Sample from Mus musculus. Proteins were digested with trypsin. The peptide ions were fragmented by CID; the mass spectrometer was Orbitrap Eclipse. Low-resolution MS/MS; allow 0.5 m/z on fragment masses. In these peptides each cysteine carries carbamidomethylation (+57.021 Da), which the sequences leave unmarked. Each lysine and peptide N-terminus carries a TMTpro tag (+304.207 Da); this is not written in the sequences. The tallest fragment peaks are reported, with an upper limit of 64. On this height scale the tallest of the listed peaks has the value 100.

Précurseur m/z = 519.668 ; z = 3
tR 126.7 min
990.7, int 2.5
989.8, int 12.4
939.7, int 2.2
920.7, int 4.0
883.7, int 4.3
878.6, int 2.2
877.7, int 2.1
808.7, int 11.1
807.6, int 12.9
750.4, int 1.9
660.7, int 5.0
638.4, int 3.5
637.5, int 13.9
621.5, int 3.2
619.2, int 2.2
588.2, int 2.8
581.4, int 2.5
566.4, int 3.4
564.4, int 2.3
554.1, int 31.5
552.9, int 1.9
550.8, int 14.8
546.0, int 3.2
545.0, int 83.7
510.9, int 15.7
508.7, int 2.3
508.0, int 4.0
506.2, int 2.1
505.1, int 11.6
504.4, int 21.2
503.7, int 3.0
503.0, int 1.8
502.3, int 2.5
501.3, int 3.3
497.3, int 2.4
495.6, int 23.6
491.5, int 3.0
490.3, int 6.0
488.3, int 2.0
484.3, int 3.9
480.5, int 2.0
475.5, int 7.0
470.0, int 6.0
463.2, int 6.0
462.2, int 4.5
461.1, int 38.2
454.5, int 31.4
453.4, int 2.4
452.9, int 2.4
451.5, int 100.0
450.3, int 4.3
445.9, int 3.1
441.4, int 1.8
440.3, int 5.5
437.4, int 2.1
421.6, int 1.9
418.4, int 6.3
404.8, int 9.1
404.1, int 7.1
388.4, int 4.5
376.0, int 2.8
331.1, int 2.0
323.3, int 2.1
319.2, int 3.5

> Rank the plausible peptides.
LLEFLSVK - 99%

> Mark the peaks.
* 376.0 = y4^2
* 418.4 = b1
* 451.5 = y1
* 461.1 = b5^2
* 495.6 = b6-18^2
* 504.4 = b6^2
* 545.0 = b7-18^2
* 554.1 = b7^2
* 637.5 = y3
* 638.4 = y3+i
* 660.7 = b3
* 807.6 = b4
* 920.7 = b5
* 989.8 = b6-18
* 990.7 = b6-18+i